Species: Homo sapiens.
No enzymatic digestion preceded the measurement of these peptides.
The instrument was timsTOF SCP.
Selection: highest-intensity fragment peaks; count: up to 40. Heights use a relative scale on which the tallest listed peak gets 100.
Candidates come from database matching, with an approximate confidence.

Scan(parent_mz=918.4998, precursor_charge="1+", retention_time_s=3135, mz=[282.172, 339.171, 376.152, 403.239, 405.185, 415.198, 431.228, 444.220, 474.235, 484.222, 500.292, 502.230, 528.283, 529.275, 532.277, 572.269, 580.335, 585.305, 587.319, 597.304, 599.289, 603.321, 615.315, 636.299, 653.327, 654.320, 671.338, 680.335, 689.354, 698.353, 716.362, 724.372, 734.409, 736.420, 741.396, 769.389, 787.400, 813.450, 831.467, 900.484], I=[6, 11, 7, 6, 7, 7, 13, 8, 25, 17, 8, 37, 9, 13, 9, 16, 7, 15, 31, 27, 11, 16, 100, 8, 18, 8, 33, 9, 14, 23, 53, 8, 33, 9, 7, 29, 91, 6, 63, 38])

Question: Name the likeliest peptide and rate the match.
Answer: SPPGYLTAL, probability 0.99

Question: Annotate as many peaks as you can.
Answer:
339.171 b4
415.198 int PPGY
431.228 int PGYL
474.235 a5
484.222 b5-H2O
502.230 b5
528.283 int PPGYL
532.277 int PGYLT
580.335 y5
587.319 a6
597.304 b6-H2O
603.321 int PGYLTA
615.315 b6
698.353 b7-H2O
716.362 b7
734.409 y7
769.389 b8-H2O
787.400 b8
813.450 y8-H2O
831.467 y8
900.484 p-H2O

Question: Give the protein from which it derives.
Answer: Ectonucleoside triphosphate diphosphohydrolase 6 (ENTPD6, O75354), residues 272 to 280.

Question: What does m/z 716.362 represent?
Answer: Ion b7 is the peak at m/z 716.362: the first 7 residues (SPPGYLT), charge 1+.